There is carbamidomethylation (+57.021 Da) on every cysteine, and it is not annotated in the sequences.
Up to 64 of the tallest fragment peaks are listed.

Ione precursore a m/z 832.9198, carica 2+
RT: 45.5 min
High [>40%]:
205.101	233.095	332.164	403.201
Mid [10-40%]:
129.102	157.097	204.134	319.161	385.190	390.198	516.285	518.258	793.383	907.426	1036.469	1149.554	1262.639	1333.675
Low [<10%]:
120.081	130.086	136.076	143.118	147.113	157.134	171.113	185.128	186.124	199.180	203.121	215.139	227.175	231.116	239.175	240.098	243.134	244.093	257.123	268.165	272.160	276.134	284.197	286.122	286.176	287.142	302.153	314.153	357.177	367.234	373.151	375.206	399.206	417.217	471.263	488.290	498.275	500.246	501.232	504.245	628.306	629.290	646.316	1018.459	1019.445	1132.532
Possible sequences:
1. TMVAILENFQQADGK (99%)
PTMs: none | Calculated monoisotopic mass: 1663.8240 Da | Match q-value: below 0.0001 | Source protein: Serine--tRNA ligase (serS, B6ENN5) | Protein positions: 403-417 | Residues the ladder does not order: T1-M2
Assigned peaks: 120.081 = immonium F, 129.102 = y1-18, 130.086 = y1-17, 143.118 = int VA-28, 147.113 = y1, 157.134 = int AI-28, 171.113 = int VA, 185.128 = int AI, 186.124 = y2-18, 199.180 = int IL-28, 203.121 = int MV-28, 204.134 = y2, 205.101 = a2, 215.139 = int LE-28, 227.175 = int IL, 231.116 = int MV, 233.095 = b2, 243.134 = int LE, 244.093 = int EN, 257.123 = int QQ, 276.134 = int FQ, 284.197 = int VAI, 302.153 = int MVA, 314.153 = b3-18, 319.161 = y3, 332.164 = b3, 357.177 = int LEN, 375.206 = a4, 385.190 = b4-18, 390.198 = y4, 403.201 = b4, 488.290 = a5, 498.275 = b5-18, 500.246 = y5-18, 501.232 = y5-17, 504.245 = int LENF, 516.285 = b5, 518.258 = y5, 628.306 = y6-18, 629.290 = y6-17, 646.316 = y6, 793.383 = y7, 907.426 = y8, 1018.459 = y9-18, 1019.445 = y9-17, 1036.469 = y9, 1132.532 = y10-17, 1149.554 = y10, 1262.639 = y11, 1333.675 = y12

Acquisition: The biological material was derived from Aliivibrio salmonicida LFI1238. Digestion enzyme: trypsin. Spectra were recorded on Q Exactive using HCD fragmentation.